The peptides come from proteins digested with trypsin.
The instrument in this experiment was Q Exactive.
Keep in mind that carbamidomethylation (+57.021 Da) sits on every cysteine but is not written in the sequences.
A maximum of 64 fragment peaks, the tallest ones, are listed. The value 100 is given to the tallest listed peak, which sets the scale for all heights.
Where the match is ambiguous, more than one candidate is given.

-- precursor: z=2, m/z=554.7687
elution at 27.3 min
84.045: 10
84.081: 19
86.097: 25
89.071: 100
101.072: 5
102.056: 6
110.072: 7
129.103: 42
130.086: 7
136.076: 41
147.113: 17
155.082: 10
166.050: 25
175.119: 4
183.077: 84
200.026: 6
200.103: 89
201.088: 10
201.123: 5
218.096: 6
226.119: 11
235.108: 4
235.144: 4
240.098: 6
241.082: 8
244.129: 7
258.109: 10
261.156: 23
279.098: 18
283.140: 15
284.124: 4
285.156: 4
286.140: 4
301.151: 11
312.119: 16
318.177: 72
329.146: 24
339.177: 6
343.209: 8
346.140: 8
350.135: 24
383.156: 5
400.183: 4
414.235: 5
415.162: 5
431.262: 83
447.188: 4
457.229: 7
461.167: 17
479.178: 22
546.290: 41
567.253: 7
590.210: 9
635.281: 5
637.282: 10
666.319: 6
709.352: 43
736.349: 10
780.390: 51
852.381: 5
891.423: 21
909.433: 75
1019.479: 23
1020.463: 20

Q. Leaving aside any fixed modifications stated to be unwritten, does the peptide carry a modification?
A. No, none to report.

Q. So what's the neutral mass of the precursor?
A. Subtract 1.00728 from the m/z and multiply the result by 2: 1107.523 Da.

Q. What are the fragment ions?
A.
84.045: immonium E-H2O
84.081: immonium K-NH3
86.097: immonium L/I
101.072: immonium Q
102.056: immonium E
129.103: y1-H2O+
130.086: y1-NH3+
136.076: immonium Y
147.113: y1+
183.077: b2-NH3+
200.103: b2+
201.088: int. EA
235.108: int. AY
240.098: int. QE-H2O
244.129: y2-NH3+
258.109: int. QE
261.156: y2+
279.098: int. YD
285.156: int. IGN
286.140: int. DIG
301.151: a3+
312.119: b3-NH3+
318.177: y3+
329.146: b3+
350.135: int. AYD
383.156: b4-NH3+
400.183: b4+
414.235: y4-NH3+
431.262: y4+
479.178: int. EAYD
546.290: y5+
709.352: y6+
780.390: y7+
891.423: y8-H2O+
909.433: y8+
1019.479: y9-H2O+
1020.463: y9-NH3+

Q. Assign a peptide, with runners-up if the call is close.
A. AQEAYDIGNK (confidence 0.99)

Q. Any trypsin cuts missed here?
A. Zero.

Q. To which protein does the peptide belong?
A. Uncharacterized protein (TPHV1_510029, A0A0B7GZA2, Treponema phagedenis), residues 42 to 51.

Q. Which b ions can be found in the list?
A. b2, b3 and b4.

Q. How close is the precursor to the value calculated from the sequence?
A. Theory gives m/z 554.7671; the error is then +2.9 ppm.